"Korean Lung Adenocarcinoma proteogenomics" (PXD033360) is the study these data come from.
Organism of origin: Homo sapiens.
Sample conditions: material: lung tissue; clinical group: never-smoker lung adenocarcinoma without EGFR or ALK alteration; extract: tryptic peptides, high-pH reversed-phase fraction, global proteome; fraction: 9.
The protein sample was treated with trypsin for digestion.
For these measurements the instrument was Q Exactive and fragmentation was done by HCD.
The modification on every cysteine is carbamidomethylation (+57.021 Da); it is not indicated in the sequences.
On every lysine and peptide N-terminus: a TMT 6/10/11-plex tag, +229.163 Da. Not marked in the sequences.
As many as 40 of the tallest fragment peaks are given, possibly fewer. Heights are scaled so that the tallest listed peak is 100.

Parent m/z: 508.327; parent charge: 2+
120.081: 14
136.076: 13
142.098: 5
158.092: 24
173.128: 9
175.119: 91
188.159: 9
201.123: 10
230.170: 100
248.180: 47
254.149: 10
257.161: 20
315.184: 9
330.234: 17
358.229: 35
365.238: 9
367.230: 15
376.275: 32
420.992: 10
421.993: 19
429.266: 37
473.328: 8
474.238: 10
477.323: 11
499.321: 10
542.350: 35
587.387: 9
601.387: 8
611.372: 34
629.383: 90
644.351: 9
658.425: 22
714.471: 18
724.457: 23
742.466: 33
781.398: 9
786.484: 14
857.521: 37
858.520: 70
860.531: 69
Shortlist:
- QALSLVR, probability 0.99
Modified residues: only the fixed ones | Formula: C42[13C]4H83N12[15N]O12 | Monoisotopic mass: 1014.6389 Da | Explained intensity: 59% | Cleavages seen: 6 of 6 | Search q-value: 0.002 | Source protein: Laminin subunit gamma-2 (LAMC2, Q13753) | Position in protein: 788-794 | Protein's organism: Homo sapiens | Measured neutral mass: 1014.639 Da | Order taken from the database: none
Fragment matches:
158.092	y1-NH3+
173.128	LS-CO internal
175.119	y1+
201.123	LS internal
230.170	tag ion
257.161	y2-NH3+
330.234	a1+
358.229	b1+
429.266	b2+
499.321	precursor-H2O++
542.350	b3+
587.387	y5+
601.387	a4+
611.372	b4-H2O+
629.383	b4+
658.425	y6+
714.471	a5+
724.457	b5-H2O+
742.466	b5+